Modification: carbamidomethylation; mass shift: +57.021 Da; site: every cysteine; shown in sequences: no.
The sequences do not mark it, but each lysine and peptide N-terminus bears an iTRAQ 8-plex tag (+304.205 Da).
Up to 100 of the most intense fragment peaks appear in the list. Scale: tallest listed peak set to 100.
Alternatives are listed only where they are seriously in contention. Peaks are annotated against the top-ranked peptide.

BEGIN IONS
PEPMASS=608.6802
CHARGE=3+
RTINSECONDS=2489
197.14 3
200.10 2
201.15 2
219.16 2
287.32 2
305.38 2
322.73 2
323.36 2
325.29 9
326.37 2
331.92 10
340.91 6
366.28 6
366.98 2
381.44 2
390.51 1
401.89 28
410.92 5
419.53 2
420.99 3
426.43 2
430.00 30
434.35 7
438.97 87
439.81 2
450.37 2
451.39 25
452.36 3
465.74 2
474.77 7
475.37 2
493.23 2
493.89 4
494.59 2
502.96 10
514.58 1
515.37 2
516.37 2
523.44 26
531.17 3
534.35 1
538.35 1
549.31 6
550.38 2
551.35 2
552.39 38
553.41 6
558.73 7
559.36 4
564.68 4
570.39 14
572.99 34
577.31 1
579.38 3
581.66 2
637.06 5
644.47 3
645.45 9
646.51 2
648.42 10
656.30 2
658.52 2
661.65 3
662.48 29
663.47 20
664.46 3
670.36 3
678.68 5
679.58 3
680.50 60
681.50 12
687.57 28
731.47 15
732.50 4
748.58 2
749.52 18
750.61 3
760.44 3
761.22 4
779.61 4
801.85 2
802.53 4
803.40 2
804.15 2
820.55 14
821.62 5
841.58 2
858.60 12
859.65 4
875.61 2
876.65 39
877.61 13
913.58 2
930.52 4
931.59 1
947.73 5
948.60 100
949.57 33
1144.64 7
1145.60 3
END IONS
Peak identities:
mz,ion
331.92,b(3)++ or y(3)-H2O++
401.89,b(5)-H2O++
410.92,b(5)++
430.00,y(5)-H2O++
438.97,y(5)++
451.39,y(1)
452.36,y(1) 13C
502.96,y(6)++
523.44,b(7)++
549.31,b(2)
550.38,b(2) 13C
552.39,y(2)
553.41,y(2) 13C
572.99,b(8)++
637.06,b(9)++
644.47,b(3)-H2O
645.45,b(3)-NH3
646.51,b(3)-NH3 13C
662.48,b(3)
680.50,y(3)
681.50,y(3) 13C
687.57,b(10)++
731.47,b(4)-H2O
732.50,b(4)-H2O 13C
749.52,b(4)
750.61,b(4) 13C
779.61,y(4)
802.53,b(5)-H2O
803.40,b(5)-H2O 13C
820.55,b(5)
821.62,b(5) 13C
858.60,y(5)-H2O
876.65,y(5)
877.61,y(5) 13C
948.60,b(6)
949.57,b(6) 13C
1144.64,b(8)
1145.60,b(8) 13C
Best candidate: EDLSAQPVQTK, very high, 99%
Molecular formula: C65[13C]14H134N20[15N]2O26
Calculated monoisotopic mass: 1823.0250 Da
Mass error: -3.4 ppm
Share of listed intensity explained: 77%
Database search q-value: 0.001
Observed mass: 1823.019 Da
Order taken from the database: E1-D2

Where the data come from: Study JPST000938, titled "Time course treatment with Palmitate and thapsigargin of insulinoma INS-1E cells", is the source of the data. Organism of origin: Rattus rattus. Sample conditions: material: INS-1E insulinoma cells; strain: INS-1E. Proteolysis was carried out with trypsin. Fragmentation was carried out by CID, with LTQ Orbitrap Velos as the instrument. MS2 resolution: low (0.5 m/z tolerance).